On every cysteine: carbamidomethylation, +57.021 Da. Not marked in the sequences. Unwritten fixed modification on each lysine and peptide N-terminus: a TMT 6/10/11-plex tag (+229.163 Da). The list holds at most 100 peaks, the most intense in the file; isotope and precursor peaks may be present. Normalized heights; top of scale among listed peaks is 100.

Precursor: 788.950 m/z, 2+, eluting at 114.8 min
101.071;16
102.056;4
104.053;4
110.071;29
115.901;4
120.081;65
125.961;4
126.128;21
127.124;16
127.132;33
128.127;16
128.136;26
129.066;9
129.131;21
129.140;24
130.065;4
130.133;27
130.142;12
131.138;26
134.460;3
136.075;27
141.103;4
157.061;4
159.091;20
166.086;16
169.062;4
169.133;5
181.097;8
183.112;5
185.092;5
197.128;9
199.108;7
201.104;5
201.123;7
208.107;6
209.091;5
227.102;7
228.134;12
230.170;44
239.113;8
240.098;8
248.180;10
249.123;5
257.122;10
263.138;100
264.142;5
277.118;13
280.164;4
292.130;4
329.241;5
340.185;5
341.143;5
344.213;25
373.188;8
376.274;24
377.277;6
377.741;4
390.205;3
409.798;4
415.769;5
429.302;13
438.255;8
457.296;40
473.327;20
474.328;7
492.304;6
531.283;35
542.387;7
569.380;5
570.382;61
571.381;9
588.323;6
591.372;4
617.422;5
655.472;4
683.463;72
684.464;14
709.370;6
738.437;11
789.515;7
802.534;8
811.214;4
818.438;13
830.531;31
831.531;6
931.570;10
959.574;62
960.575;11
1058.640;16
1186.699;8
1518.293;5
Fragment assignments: immonium Q at 101.071, immonium E at 102.056, immonium F at 120.081, tag reporter at 126.128, tag reporter at 127.124, tag reporter at 127.132, tag reporter at 128.127, tag reporter at 128.136, tag reporter at 129.131, tag reporter at 129.140, tag reporter at 130.133, tag reporter at 130.142, tag reporter at 131.138, y1 at 166.086, internal VQ at 228.134, intact tag at 230.170, internal FE-CO at 249.123, internal QQ at 257.122, y2 at 263.138, y2 iso1 at 264.142, internal FE at 277.118, b1 at 344.213, y3-H2O at 373.188, a2 at 429.302, b2 at 457.296, a3 at 542.387, b3 at 570.382, b3 iso1 at 571.381, a4 at 655.472, b4 at 683.463, b4 iso1 at 684.464, a5 at 802.534, b5 at 830.531, b5 iso1 at 831.531, b6 at 959.574, b6 iso1 at 960.575, b7 at 1058.640, b8 at 1186.699
Matches: {"NLLLFEVQQPF": "almost certain, 99%"}
Elemental formula: C73[13C]4H118N15[15N]O19 | Explained intensity: 68%

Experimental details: Sample: Bos taurus. Conditions of this sample: strain: Holstein; material: blood plasma. The digesting enzyme was trypsin. Instrument used: Q Exactive Plus.